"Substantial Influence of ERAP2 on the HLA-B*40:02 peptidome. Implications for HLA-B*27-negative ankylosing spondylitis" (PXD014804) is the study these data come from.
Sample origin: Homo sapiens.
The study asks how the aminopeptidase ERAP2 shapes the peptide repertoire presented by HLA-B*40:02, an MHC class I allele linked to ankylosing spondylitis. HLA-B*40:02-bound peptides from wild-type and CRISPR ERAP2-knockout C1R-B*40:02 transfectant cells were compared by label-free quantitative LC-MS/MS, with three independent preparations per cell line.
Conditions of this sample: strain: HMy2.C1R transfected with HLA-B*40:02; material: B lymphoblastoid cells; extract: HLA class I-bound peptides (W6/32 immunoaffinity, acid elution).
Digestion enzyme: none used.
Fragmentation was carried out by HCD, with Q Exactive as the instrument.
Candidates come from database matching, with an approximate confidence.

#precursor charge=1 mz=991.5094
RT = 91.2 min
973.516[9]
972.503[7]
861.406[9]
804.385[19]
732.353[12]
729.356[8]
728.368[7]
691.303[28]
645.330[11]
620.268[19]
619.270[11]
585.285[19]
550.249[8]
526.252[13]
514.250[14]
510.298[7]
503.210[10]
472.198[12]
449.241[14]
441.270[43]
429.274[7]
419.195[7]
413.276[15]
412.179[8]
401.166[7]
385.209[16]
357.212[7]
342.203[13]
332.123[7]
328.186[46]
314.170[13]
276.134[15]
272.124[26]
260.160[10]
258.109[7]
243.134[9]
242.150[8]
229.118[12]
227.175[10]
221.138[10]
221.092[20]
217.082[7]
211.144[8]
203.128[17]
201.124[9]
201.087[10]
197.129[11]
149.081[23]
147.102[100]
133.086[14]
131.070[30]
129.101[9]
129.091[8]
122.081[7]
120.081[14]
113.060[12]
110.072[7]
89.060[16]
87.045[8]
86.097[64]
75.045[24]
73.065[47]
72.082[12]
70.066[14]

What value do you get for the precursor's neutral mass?
Neutral mass = 1 × (m/z − 1.00728) = 990.502 Da.

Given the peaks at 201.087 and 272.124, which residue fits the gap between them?
Taking the difference yields 71.037, in agreement with alanine (A), residue mass 71.037.

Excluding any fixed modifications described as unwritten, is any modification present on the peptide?
No, there is none to report.

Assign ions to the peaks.
260.160: y2 | 201.087: b2 | 272.124: b3 | 385.209: b4 | 514.250: b5 | 585.285: b6 | 732.353: b7 | 242.150: y2-H2O | 357.212: a4 | 86.097: imm L/I | 120.081: imm F

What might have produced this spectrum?
AEAIEAFQL (near certain, 99%)

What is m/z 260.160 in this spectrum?
The ion y2 accounts for m/z 260.160: the last 2 residues (QL), charge 1+.

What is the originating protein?
E3 ubiquitin-protein ligase UHRF2 (UHRF2, Q96PU4), residues 684 to 692.

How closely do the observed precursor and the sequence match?
Calculation gives m/z 991.5095, hence an error of -0.1 ppm.